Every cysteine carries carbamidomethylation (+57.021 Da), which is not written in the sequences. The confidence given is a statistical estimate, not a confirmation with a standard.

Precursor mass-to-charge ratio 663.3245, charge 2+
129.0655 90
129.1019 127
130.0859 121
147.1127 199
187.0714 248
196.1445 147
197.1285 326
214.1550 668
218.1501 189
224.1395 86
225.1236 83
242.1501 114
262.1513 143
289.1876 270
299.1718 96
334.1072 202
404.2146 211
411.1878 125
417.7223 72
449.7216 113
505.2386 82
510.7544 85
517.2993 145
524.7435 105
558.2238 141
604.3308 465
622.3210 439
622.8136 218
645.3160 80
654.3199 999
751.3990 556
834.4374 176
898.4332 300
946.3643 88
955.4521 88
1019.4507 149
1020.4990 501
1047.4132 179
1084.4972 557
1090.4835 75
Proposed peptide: QIGEM[Oxidation]FSLDAAK 99%
Formula: C57H92N14O20S
Monoisotopic mass: 1324.6333 Da
Precursor mass error: +0.9 ppm
Bond coverage: 10 of 11
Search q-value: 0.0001
Measured neutral mass: 1324.634 Da
Order taken from the database: Q1-I2
Labelled peaks: y1 at 147.1127; y2 at 218.1501; y3 at 289.1876; y4 at 404.2146; y5 at 517.2993; y6 at 604.3308; y7 at 751.3990; y8 at 898.4332; y8²⁺ at 449.7216; y10 at 1084.4972; b2 at 242.1501; b3 at 299.1718; y1-H2O at 129.1019; y1-NH3 at 130.0859; y8-CH4SO at 834.4374; y8-CH4SO²⁺ at 417.7223; y9-H2O²⁺ at 505.2386; y10-CH4SO at 1020.4990; b2-H2O at 224.1395; b2-NH3 at 225.1236; b4-NH3 at 411.1878; b5-NH3 at 558.2238; b9-H2O at 1019.4507; b10-H2O at 1090.4835; a2 at 214.1550; precursor-H2O²⁺ at 654.3199; internal GE at 187.0714; internal GEM[Oxidation] at 334.1072

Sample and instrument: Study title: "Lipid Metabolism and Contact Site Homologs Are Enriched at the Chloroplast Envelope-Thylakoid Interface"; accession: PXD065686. Sampled organism(s): Lathyrus oleraceus. Recorded for this sample: material: chloroplast membrane fraction; extract: sucrose gradient membrane fraction, in-gel tryptic digest. The proteins had been digested by trypsin. What were the spectra measured on? Orbitrap Eclipse.